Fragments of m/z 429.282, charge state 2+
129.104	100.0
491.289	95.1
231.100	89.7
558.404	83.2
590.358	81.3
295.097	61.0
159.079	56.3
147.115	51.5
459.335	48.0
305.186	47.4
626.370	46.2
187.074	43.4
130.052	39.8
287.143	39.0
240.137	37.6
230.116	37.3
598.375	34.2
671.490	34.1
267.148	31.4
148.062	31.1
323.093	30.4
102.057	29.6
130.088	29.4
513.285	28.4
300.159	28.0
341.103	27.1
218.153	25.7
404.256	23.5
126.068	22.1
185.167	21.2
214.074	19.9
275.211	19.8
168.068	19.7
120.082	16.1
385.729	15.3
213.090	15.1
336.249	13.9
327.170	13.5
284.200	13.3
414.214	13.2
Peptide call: DAIVALKK
Confidence in the match: 0.99
Other contenders: n/a
Mods: none | Monoisotopic mass: 856.5382 Da | Share of listed intensity explained: 34% | Cleavages seen: 5 of 7 | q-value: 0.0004 | Measured neutral mass: 856.549 Da | Order not fixed by the main ion series: D1-A2, A5-L6
Peaks accounted for:
y1-H2O	129.10
y1-NH3	130.09
y1	147.12
a2	159.08
b2	187.07
y2	275.21
internal-AIV	284.20
b3	300.16
y6++	336.25
y4	459.34
y5	558.40
y6	671.49

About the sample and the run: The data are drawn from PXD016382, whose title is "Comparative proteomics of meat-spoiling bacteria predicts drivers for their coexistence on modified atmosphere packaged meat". Recorded for this sample: material: bacterial cells; medium: meat simulation medium; time: exponential growth phase. Proteins were cut into peptides with trypsin. Instrument = Q Exactive HF-X; fragmentation = HCD.